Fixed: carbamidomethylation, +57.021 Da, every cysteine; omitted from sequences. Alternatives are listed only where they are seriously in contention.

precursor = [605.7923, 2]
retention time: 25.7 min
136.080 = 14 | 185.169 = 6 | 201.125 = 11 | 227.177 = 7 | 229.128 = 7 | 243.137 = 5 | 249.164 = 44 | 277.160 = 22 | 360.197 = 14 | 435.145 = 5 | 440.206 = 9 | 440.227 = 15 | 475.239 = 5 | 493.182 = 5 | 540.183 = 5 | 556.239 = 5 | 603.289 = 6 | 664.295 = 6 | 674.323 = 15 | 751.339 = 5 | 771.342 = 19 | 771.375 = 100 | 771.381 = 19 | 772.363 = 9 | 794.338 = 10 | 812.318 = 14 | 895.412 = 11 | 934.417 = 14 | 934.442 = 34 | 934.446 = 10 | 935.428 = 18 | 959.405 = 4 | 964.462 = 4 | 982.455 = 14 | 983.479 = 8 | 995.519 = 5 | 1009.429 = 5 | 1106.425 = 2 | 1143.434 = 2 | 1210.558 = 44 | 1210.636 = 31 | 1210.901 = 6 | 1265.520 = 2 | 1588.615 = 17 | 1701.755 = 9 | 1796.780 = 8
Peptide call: LYYPAQDQGR
Confidence: very strong, 99%
Modifications: none
Elemental formula: C54H79N15O17
Share of listed intensity explained: 40%
Bonds covered: 5 of 9
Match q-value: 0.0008
Species: Mus musculus
Annotated peaks:
136.080 = 14 "?" | 185.169 = 6 "?" | 201.125 = 11 "?" | 227.177 = 7 "?" | 229.128 = 7 "?" | 243.137 = 5 "?" | 249.164 = 44 "a2" | 277.160 = 22 "b2" | 360.197 = 14 "y3" | 435.145 = 5 "?" | 440.206 = 9 "?" | 440.227 = 15 "b3" | 475.239 = 5 "?" | 493.182 = 5 "?" | 540.183 = 5 "?" | 556.239 = 5 "?" | 603.289 = 6 "y5" | 664.295 = 6 "?" | 674.323 = 15 "y6" | 751.339 = 5 "?" | 771.342 = 19 "?" | 771.375 = 100 "y7" | 771.381 = 19 "?" | 772.363 = 9 "?" | 794.338 = 10 "?" | 812.318 = 14 "?" | 895.412 = 11 "?" | 934.417 = 14 "?" | 934.442 = 34 "y8" | 934.446 = 10 "?" | 935.428 = 18 "?" | 959.405 = 4 "?" | 964.462 = 4 "?" | 982.455 = 14 "?" | 983.479 = 8 "?" | 995.519 = 5 "?" | 1009.429 = 5 "?" | 1106.425 = 2 "?" | 1143.434 = 2 "?" | 1210.558 = 44 "?" | 1210.636 = 31 "?" | 1210.901 = 6 "?" | 1265.520 = 2 "?" | 1588.615 = 17 "?" | 1701.755 = 9 "?" | 1796.780 = 8 "?"

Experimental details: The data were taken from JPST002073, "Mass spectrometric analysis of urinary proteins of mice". This one is from Mus musculus. Proteins were subjected to digestion with trypsin. Instrument | TripleTOF 5600.